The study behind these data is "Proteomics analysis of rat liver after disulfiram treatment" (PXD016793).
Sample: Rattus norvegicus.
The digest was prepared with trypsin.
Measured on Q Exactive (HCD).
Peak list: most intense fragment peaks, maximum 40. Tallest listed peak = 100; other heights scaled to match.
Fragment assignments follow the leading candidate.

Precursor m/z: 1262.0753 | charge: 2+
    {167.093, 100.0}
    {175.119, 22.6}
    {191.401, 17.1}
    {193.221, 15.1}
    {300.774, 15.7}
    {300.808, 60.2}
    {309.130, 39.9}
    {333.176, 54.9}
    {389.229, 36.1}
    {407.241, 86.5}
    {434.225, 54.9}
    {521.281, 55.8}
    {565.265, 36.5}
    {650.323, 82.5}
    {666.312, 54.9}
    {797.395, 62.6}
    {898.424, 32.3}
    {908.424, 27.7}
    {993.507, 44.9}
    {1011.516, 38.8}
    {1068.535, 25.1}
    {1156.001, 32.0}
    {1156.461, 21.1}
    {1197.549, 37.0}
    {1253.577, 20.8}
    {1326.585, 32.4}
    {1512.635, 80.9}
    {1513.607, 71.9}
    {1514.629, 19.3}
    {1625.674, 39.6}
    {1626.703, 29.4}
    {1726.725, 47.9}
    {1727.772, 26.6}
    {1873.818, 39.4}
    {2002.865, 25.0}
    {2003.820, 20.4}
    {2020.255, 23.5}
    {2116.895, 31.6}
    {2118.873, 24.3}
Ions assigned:
333.176	y(3)
389.229	b(3)-H2O
407.241	b(3)
434.225	y(4)
521.281	b(4)
565.265	y(5)
650.323	b(5)
666.312	y(6)
797.395	b(6)
898.424	b(7)
908.424	y(8)
993.507	b(8)-H2O
1011.516	b(8)
1068.535	b(9)
1253.577	p-NH3²⁺
1512.635	y(13)
1625.674	y(14)
1726.725	y(15)
1873.818	y(16)
2002.865	y(17)
2116.895	y(18)
Assignment: (+57.02)-VIHNEFTLGEEC(+57.02)ELETMTGEK (0.45); else VIH(+57.02)NEFTLGEEC(+57.02)ELETMTGEK (0.30)
Precursor neutral mass: 2522.136 Da